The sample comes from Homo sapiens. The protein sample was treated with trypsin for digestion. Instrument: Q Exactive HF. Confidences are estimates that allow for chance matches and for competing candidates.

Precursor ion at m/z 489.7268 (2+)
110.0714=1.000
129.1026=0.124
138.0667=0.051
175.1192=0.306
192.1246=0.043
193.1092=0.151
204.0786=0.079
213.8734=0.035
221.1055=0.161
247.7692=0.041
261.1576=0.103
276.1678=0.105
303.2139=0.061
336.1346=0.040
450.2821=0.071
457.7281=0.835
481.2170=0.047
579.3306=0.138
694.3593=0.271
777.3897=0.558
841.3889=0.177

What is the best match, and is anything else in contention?
1. HM(ox)DEFKR, probability 99%

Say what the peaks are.
m/z 175.1192: y1
m/z 303.2139: y2
m/z 450.2821: y3
m/z 579.3306: y4
m/z 694.3593: y5
m/z 841.3889: y6
m/z 777.3897: y6-64
m/z 221.1055: b2-64
m/z 457.7281: prec-64^2
m/z 481.2170: prec-17^2
m/z 110.0714: immonium H

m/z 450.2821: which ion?
The ion observed at m/z 450.2821 is y3. It represents the last 3 residues (FKR), charge 1+.

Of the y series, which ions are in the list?
y1, y2, y3, y4, y5 and y6.